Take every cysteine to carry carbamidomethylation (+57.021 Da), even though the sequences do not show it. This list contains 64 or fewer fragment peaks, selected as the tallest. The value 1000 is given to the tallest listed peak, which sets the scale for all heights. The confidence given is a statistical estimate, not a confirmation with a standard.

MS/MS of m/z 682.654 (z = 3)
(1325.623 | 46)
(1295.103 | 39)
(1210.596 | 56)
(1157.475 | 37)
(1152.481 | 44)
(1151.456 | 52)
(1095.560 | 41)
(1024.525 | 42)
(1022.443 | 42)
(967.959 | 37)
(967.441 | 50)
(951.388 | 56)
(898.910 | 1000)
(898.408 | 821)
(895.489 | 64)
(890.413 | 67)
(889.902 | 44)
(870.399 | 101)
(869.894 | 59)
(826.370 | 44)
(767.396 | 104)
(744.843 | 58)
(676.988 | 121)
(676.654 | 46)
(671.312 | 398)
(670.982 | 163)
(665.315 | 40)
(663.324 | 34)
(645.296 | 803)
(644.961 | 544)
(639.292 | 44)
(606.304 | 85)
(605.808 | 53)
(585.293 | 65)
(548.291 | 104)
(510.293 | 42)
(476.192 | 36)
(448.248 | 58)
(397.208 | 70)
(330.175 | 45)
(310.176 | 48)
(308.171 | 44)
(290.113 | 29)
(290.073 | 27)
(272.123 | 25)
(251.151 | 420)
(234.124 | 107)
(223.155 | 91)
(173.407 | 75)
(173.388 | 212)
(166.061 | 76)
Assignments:
223.155 → a2
251.151 → b2
308.171 → b3
310.176 → y2
397.208 → y3
448.248 → y7++
476.192 → b8++
510.293 → y4
548.291 → y9++
605.808 → y10++
644.961 → y16+++
645.296 → y16+++ isotope
663.324 → y11++
676.654 → precursor-H2O+++
676.988 → precursor-NH3+++
744.843 → y12++
767.396 → y6
826.370 → y13++
869.894 → y14++
870.399 → y14++ isotope
889.902 → y15-NH3++
895.489 → y7
898.408 → y15++
898.910 → y15++ isotope
951.388 → b8
1024.525 → y8
1095.560 → y9
1151.456 → b10
1210.596 → y10
1325.623 → y11
Candidate: LHGSYYDDAEKQEISYK (confidence 0.99)
Calculated mass: 2044.9378 Da
Share of listed intensity explained: 75%
Source protein: Probable membrane transporter protein (FEAC_19270, A0A0D8FVP8)

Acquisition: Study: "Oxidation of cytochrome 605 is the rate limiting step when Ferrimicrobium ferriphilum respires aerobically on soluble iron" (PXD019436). Biological source: Ferrimicrobium acidiphilum DSM 19497. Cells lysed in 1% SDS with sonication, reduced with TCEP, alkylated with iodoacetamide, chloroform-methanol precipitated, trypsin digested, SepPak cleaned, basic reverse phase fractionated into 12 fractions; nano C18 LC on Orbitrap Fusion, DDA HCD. Sample details: run type: fraction series; strain: DSM 19497; material: cells; fraction: basic reverse phase fraction 05. Digestion enzyme: trypsin. How were the spectra acquired? On Orbitrap Fusion, using HCD.